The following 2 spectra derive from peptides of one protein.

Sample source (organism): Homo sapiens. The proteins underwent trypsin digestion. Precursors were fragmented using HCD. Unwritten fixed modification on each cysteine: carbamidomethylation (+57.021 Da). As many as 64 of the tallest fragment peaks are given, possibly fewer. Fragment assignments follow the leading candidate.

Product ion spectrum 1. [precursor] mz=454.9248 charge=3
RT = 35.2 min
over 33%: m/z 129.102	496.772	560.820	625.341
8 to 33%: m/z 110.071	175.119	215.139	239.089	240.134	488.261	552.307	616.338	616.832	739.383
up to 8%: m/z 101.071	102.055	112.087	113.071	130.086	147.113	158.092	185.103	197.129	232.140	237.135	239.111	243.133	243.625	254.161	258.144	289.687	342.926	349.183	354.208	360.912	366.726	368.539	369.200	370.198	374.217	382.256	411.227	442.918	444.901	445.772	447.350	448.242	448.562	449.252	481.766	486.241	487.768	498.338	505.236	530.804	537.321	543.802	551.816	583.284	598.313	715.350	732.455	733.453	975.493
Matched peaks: y1 +R at 175.119 | y2 +G at 232.140 | y3 +H at 369.200 | y3++ at 185.103 | y7 at 739.383 | y7++ at 370.198 | y8++ +R at 448.242 | y9++ +P at 496.772 | y10++ +K at 560.820 | y10+++ at 374.217 | y11++ +E at 625.341 | b2 +LE at 243.133 | y1-NH3 at 158.092 | y9-H2O++ at 487.768 | y9-NH3++ at 488.261 | y10-H2O++ at 551.816 | y10-NH3++ at 552.307 | y11-H2O++ at 616.338 | y11-NH3++ at 616.832 | a2 at 215.139 | parent-NH3+++ at 449.252 | internal EK-H2O at 240.134 | internal PR at 254.161 | internal EK at 258.144 | internal KPR at 382.256 | imm E at 102.055 | imm H at 110.071 | imm R-NH3 at 112.087
Suggested sequence: LEKPRPSVSHGR - confident, 99%

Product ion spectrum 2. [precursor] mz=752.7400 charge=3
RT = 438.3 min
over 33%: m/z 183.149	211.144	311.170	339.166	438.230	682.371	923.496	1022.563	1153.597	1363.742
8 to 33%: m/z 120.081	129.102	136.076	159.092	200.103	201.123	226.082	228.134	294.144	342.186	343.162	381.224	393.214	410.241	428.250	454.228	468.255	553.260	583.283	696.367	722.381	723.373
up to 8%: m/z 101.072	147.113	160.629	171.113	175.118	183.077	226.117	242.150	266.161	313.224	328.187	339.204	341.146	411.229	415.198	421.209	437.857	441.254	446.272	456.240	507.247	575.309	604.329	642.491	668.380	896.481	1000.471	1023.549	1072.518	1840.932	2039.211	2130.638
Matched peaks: y1 +K at 147.113 | y3 +PH at 381.224 | y4 +S at 468.255 | y5 +D at 583.283 | y6 +L at 696.367 | y8 +NI at 923.496 | y9 +V at 1022.563 | y10 +M at 1153.597 | y12 +PI at 1363.742 | y12++ at 682.371 | b2 +[Gln->pyro-Glu]-QN at 226.082 | b3 +I at 339.166 | b4 +V at 438.230 | b5 +D at 553.260 | b7 +LG at 723.373 | y1-H2O at 129.102 | y2-H2O at 266.161 | y4-NH3++ at 226.117 | b4-NH3 at 421.209 | a3 at 311.170 | a4 at 410.241 | internal LG at 171.113 | internal LP-CO at 183.149 | internal LP at 211.144 | internal NI at 228.134 | internal IVD at 328.187 | internal PIM at 342.186 | internal DLGG at 343.162 | internal PIMV at 441.254 | internal PIMVNI at 668.380 | imm Q at 101.072
Suggested sequence: [Gln->pyro-Glu]-QNIVDLGGLPIMVNILDSPHK - confident, 99%

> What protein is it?
Outer dynein arm-docking complex subunit 2 (ODAD2, Q5T2S8).

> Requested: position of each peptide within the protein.
LEKPRPSVSHGR (397-408), QNIVDLGGLPIMVNILDSPHK (529-549).

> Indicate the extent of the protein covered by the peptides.
The peptides cover 33 of the 1044 residues, i.e. 3%.